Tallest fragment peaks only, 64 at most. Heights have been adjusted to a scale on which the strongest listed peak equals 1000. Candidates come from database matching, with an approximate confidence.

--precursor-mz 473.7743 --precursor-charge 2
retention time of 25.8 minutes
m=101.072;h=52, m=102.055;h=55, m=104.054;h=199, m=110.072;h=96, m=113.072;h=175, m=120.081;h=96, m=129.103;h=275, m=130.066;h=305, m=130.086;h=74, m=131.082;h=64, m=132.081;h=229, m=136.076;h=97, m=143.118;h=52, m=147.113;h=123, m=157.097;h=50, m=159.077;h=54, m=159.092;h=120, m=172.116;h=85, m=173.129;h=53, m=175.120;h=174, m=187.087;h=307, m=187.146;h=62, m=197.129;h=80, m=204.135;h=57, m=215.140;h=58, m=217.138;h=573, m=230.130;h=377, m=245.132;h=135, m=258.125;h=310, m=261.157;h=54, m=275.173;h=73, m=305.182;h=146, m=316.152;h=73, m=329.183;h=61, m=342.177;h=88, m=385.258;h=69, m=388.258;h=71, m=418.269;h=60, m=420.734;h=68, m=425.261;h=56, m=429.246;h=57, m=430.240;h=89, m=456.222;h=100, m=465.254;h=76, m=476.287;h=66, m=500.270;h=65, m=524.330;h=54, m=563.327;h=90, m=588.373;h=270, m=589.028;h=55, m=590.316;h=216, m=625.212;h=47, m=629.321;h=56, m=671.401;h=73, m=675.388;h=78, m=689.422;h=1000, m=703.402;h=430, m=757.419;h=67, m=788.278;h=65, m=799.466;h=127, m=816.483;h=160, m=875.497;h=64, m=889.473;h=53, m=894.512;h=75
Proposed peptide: AWTIGLGTK, very high
Calculated mass: 945.5284 Da
Mass error: +6.0 ppm
Neutral mass: 945.534 Da
Fragment ions: y1 at 147.113 | y3 at 305.182 | y4 at 418.269 | y6 at 588.373 | y7 at 689.422 | y8 at 875.497 | b2 at 258.125 | y1-H2O at 129.103 | y1-NH3 at 130.086 | y8-H2O^2 at 429.246 | a2 at 230.130 | parent-NH3^2 at 465.254 | int(GLGT) at 329.183 | immonium W at 159.092

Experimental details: Sample from Acididesulfobacillus acetoxydans. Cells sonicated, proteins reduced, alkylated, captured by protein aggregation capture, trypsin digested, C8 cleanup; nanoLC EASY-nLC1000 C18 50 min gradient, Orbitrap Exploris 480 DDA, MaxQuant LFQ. For digestion, trypsin was used. Run on Orbitrap Exploris 480, fragmented with HCD.